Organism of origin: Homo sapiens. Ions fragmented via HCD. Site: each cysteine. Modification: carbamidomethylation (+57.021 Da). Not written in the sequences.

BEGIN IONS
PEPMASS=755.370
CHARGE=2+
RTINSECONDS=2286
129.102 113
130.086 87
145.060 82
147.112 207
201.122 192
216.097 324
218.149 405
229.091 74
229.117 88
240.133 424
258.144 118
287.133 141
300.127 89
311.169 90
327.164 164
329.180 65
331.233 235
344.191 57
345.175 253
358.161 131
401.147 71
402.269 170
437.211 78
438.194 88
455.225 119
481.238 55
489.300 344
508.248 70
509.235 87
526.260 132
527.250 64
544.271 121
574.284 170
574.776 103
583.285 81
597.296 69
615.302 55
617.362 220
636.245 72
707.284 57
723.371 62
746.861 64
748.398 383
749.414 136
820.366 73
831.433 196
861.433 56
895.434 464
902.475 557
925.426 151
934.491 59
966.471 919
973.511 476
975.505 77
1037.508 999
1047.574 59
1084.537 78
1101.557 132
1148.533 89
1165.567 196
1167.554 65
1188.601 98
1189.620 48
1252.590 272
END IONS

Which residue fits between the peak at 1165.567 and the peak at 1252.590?
Here the gap is 87.023, a match for serine (S) with its residue mass of 87.032.

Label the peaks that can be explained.
147.11 y1, 218.15 y2, 331.23 y3, 402.27 y4, 489.30 y5, 617.36 y6, 748.40 y7, 895.43 y8, 966.47 y9, 1037.51 y10, 1165.57 y11, 583.29 y11(2+), 1252.59 y12, 145.06 b2, 258.14 b3, 345.18 b4, 544.27 b6, 615.30 b7, 129.10 y1-H2O, 130.09 y1-NH3, 201.12 y2-NH3, 831.43 y8-CH4SO, 902.48 y9-CH4SO, 973.51 y10-CH4SO, 1148.53 y11-NH3, 574.28 y11-H2O(2+), 574.78 y11-NH3(2+), 1188.60 y12-CH4SO, 240.13 b3-H2O, 327.16 b4-H2O, 455.23 b5-H2O, 526.26 b6-H2O, 597.30 b7-H2O, 723.37 precursor-CH4SO(2+), 746.86 precursor-NH3(2+), 216.10 internal-SQ, 287.13 internal-SQA, 311.17 internal-LSQ-H2O, 329.18 internal-LSQ

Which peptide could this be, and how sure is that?
GSLSQAAM[+15.9949]MQSALAK [high, 95%]

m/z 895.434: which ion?
mz=895.434; ion=y8; description=the last 8 residues (MMQSALAK), charge 1+

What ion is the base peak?
m/z 1037.508 is y10: the last 10 residues (AAMMQSALAK), charge 1+.